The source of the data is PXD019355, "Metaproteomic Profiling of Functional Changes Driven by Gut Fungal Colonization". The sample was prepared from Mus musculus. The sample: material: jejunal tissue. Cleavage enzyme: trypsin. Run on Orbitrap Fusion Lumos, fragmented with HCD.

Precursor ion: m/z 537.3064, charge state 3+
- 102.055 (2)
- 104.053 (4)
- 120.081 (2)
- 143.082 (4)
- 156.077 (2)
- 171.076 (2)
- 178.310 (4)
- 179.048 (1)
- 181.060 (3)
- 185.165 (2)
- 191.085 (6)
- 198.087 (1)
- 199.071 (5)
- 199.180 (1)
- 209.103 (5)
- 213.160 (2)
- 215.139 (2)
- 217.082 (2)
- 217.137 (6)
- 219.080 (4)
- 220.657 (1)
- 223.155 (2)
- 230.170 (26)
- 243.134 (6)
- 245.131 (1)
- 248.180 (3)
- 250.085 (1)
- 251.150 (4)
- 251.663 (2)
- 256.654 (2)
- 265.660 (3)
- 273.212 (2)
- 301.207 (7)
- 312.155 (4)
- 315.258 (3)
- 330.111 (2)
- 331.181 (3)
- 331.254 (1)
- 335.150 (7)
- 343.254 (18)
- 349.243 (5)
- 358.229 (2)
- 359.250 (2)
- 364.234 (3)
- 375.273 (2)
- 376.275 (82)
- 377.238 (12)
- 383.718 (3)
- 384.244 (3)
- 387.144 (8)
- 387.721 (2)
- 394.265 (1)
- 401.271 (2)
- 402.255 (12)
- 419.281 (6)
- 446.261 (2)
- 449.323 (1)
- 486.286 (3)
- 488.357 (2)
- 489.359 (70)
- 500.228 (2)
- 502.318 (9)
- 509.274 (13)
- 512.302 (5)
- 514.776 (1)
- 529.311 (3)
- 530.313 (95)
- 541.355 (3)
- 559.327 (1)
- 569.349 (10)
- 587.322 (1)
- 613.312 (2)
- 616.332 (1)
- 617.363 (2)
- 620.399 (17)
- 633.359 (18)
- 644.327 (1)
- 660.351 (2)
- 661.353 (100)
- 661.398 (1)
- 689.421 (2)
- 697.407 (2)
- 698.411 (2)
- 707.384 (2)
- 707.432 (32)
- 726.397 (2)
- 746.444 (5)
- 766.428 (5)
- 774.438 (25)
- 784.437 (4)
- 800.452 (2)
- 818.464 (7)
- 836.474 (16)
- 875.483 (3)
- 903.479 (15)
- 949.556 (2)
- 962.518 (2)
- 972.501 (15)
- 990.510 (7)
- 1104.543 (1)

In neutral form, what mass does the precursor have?
Using (m/z − 1.00728) × 3, the mass is 1608.897 Da.

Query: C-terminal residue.
The residue is lysine (K).

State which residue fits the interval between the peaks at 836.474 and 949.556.
Delta = 113.082; match: leucine or isoleucine (L/I) (residue mass 113.084).

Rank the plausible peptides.
1. [+229.1629]-ATQMLESMIK[+229.1629]: 0.99

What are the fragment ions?
m/z 102.055: imm. E
m/z 104.053: imm. M
m/z 191.085: internal SM-28
m/z 199.071: internal ES-18
m/z 215.139: internal LE-28
m/z 217.082: internal ES
m/z 217.137: internal ML-28
m/z 219.080: internal SM
m/z 230.170: whole tag
m/z 243.134: internal LE
m/z 245.131: internal ML
m/z 273.212: a1
m/z 301.207: b1
m/z 359.250: y1-17
m/z 376.275: y1
m/z 384.244: b2-18
m/z 402.255: b2
m/z 489.359: y2
m/z 502.318: a3
m/z 512.302: b3-18
m/z 530.313: b3
m/z 620.399: y3
m/z 633.359: a4
m/z 644.327: b4-17
m/z 661.353: b4
m/z 689.421: y4-18
m/z 707.432: y4
m/z 746.444: a5
m/z 774.438: b5
m/z 818.464: y5-18
m/z 836.474: y5
m/z 875.483: a6
m/z 903.479: b6
m/z 949.556: y6
m/z 962.518: a7
m/z 972.501: b7-18
m/z 990.510: b7

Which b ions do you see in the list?
b1, b2, b3, b4, b5, b6 and b7.